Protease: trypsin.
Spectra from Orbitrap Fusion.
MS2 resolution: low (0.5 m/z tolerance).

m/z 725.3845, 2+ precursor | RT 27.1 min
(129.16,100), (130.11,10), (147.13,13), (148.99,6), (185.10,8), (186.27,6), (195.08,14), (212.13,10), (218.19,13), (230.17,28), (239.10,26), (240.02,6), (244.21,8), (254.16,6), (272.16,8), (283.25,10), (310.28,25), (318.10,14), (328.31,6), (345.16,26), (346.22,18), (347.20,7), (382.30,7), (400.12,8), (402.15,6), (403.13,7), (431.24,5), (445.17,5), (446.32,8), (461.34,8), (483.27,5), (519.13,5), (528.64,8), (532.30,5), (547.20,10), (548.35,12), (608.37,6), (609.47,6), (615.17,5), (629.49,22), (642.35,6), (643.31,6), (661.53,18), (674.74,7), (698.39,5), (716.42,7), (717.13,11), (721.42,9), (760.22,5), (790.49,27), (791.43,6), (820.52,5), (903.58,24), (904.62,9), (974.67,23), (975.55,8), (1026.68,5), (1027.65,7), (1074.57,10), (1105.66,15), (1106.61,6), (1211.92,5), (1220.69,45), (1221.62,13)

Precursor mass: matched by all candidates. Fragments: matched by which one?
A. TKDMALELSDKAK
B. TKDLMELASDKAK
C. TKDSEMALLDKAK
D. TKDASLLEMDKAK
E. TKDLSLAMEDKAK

(A)
Match counts for b and y ions: 15 for A, 12 for B, 11 for C, 10 for D and 10 for E.

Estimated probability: 99%
Fragment assignments: 129.16 is y1-H2O, 1220.69 is y11, 230.17 is b2, 790.49 is y7, 345.16 is b3, 903.58 is y8, 974.67 is y9, 661.53 is y6, 1105.66 is y10, 147.13 is y1, 1221.62 is y11 M+1, 218.19 is y2, 548.35 is y5, 212.13 is b2-H2O, 547.20 is b5, 904.62 is y8 M+1, 975.55 is y9 M+1, 461.34 is y4, 716.42 is prec-H2O++, 643.31 is b6-NH3, 642.35 is b6-H2O, 1106.61 is y10 M+1, 791.43 is y7 M+1